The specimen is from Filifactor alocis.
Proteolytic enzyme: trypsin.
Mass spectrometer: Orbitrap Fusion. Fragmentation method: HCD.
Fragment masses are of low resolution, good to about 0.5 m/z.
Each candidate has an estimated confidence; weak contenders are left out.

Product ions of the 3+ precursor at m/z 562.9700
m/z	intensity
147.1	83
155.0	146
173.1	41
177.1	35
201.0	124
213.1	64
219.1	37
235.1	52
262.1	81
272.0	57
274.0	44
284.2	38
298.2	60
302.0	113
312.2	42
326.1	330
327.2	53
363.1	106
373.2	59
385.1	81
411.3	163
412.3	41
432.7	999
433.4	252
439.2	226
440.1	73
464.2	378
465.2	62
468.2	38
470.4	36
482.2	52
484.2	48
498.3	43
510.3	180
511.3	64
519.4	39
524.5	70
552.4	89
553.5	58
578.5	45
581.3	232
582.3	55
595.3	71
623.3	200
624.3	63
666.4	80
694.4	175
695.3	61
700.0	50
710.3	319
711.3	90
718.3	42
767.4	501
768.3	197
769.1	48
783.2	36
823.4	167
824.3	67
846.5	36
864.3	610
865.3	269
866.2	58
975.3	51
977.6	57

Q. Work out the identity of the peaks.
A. 147.1 y1 +K | 262.1 y2 +D | 363.1 y3 +T | 464.2 y4 +T | 710.3 y6 +FV | 767.4 y7 +G | 864.3 y8 +P | 432.7 y8^2 | 326.1 b3 +LPD | 439.2 b4 +I | 552.4 b5 +I | 623.3 b6 +A | 694.4 b7 +A | 823.4 b8 +E | 977.6 b10 +PG | 595.3 a6 | 666.4 a7 | 440.1 b4 isotope | 465.2 y4 isotope | 624.3 b6 isotope | 695.3 b7 isotope | 711.3 y6 isotope | 768.3 y7 isotope | 824.3 b8 isotope | 865.3 y8 isotope

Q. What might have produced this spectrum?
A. LPDIIAAEPGFVTTDK
Confidence: 0.99
Lower-ranked matches: n/a